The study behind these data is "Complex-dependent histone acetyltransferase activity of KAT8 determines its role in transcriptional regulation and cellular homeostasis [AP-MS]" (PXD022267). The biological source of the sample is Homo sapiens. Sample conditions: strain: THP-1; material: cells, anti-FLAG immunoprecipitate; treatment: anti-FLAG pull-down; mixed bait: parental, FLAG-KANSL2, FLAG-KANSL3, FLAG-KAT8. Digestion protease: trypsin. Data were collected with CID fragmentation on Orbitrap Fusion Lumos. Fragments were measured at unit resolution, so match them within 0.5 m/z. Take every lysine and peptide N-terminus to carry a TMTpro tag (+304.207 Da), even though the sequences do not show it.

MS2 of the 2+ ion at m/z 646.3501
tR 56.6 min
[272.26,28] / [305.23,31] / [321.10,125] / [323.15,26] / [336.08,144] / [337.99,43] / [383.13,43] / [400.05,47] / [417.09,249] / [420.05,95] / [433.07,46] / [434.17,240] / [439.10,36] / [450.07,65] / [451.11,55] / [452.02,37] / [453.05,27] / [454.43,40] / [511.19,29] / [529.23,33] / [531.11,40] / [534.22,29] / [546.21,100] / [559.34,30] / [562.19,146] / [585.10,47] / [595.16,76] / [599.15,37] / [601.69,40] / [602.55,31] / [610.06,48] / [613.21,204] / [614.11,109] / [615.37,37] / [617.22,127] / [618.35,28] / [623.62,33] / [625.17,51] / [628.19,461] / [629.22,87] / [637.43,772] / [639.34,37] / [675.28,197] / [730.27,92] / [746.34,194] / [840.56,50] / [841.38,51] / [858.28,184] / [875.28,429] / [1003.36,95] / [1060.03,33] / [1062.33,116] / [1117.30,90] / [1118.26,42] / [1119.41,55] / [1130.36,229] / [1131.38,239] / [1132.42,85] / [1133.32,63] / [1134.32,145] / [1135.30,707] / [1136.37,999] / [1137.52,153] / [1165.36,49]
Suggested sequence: EQLAEQNR
Reliability: 99%
PTMs: only the fixed ones
Error: +0.3 ppm
Explained intensity: 37%
Bond coverage: 6 of 7
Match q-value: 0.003
Source protein: Keratin, type I cytoskeletal 10 (KRT10, P13645)
Organism: Homo sapiens
Labelled peaks: 417.09 (y3) | 546.21 (y4) | 617.22 (y5) | 730.27 (y6) | 858.28 (y7) | 434.17 (b1) | 562.19 (b2) | 675.28 (b3) | 746.34 (b4) | 875.28 (b5) | 1003.36 (b6) | 400.05 (y3-NH3) | 529.23 (y4-NH3) | 599.15 (y5-H2O) | 841.38 (y7-NH3) | 534.22 (a2) | 637.43 (p-H2O^2) | 618.35 (y5 13C)